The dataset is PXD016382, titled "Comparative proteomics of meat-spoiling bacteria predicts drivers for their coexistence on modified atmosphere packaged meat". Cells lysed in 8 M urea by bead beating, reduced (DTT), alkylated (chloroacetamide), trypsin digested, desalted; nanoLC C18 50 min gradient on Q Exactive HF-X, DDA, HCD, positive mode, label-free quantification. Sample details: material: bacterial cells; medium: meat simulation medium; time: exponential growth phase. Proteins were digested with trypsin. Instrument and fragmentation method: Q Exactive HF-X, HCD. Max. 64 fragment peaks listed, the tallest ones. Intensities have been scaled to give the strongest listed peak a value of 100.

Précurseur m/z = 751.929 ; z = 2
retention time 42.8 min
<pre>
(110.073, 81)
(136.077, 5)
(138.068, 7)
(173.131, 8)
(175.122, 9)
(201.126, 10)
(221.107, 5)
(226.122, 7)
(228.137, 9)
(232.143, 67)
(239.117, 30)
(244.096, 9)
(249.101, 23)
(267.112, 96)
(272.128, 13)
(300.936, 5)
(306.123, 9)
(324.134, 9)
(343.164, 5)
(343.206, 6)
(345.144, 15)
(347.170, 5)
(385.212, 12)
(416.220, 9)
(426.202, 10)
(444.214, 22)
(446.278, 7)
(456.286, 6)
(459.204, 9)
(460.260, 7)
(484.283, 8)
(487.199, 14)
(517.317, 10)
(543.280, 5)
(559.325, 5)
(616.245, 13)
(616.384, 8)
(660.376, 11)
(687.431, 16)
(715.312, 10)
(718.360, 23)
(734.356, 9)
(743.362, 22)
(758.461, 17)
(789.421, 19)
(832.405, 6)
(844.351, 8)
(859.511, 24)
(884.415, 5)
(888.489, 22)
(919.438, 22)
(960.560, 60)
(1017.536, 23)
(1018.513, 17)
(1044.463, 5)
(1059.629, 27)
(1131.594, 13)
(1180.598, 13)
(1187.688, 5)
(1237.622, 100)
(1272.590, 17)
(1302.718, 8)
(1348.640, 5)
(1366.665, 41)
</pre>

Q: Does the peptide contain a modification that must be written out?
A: No, none to report.

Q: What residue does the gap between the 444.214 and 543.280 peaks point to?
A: The distance between the peaks is 99.066, which fits the residue mass of valine (V), 99.068.

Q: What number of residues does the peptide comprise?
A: Residues: 16.

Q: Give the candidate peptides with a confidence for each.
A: VTDGAVTTAAVAGTIR
P(correct): 0.90

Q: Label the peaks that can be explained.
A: {"a2": 173.13, "y1": 175.12, "b2": 201.13, "GAV internal": 228.14, "DGA internal": 244.10, "DGAV internal": 343.16, "TDGA internal": 345.14, "a5": 416.22, "b5-H2O": 426.20, "b5": 444.21, "y4": 446.28, "y5": 517.32, "b6": 543.28, "y6": 616.38, "y8": 758.46, "y9": 859.51, "y10": 960.56, "y11": 1059.63, "y13": 1187.69, "y14": 1302.72}

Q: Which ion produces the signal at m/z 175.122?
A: At m/z 175.122: y1, corresponding to the last residue (R), charge 1+.

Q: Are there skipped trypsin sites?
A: Missed cleavages: none.